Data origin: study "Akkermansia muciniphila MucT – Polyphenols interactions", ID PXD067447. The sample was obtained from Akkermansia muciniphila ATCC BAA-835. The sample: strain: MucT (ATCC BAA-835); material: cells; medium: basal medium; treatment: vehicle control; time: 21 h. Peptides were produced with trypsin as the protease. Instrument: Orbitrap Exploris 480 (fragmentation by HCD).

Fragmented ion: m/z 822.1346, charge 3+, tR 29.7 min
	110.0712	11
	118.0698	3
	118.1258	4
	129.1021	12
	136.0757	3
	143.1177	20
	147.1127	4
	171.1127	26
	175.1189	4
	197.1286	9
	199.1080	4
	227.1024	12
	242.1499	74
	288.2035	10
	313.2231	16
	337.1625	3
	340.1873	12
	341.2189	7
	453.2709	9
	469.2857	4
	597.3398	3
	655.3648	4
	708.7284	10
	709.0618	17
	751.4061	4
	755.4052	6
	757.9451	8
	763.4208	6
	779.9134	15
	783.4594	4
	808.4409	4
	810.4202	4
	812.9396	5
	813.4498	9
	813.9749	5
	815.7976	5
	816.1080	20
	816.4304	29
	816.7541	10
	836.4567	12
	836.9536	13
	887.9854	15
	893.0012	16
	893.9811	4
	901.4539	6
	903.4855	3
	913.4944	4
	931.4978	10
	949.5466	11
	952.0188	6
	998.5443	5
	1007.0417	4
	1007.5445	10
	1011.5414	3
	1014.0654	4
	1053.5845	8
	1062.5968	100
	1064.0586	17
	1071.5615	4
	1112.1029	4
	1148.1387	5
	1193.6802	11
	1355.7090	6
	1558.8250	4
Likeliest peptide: GLAVPEILLGGNHPAIEKWKHGK
ID confidence: firm, 99%
Formula: C114H182N32O29 | Cleavages seen: 15 of 22 | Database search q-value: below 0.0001 | Neutral mass: 2463.382 Da | Residues whose order the peaks leave open: G1-L2, G11-H13, P14-E17, H21-G22
Marked peaks:
	110.0712	11 immonium H
	118.0698	3 none
	118.1258	4 none
	129.1021	12 y1-H2O
	136.0757	3 none
	143.1177	20 a2
	147.1127	4 y1
	171.1127	26 b2
	175.1189	4 none
	197.1286	9 internal VP
	199.1080	4 internal PE-CO
	227.1024	12 internal PE
	242.1499	74 b3
	288.2035	10 none
	313.2231	16 a4
	337.1625	3 none
	340.1873	12 internal PEI
	341.2189	7 b4
	453.2709	9 internal PEIL
	469.2857	4 y4
	597.3398	3 y10^2
	655.3648	4 y5
	708.7284	10 none
	709.0618	17 none
	751.4061	4 y13^2
	755.4052	6 none
	757.9451	8 none
	763.4208	6 none
	779.9134	15 y14^2
	783.4594	4 y6
	808.4409	4 none
	810.4202	4 none
	812.9396	5 none
	813.4498	9 none
	813.9749	5 none
	815.7976	5 none
	816.1080	20 none
	816.4304	29 none
	816.7541	10 none
	836.4567	12 y15^2
	836.9536	13 y15^2 M+1
	887.9854	15 none
	893.0012	16 y16^2
	893.9811	4 none
	901.4539	6 none
	903.4855	3 none
	913.4944	4 none
	931.4978	10 none
	949.5466	11 y17^2
	952.0188	6 none
	998.5443	5 b19^2
	1007.0417	4 none
	1007.5445	10 none
	1011.5414	3 none
	1014.0654	4 y18^2
	1053.5845	8 b20-H2O^2
	1062.5968	100 b20^2
	1064.0586	17 none
	1071.5615	4 none
	1112.1029	4 none
	1148.1387	5 none
	1193.6802	11 y10
	1355.7090	6 none
	1558.8250	4 y14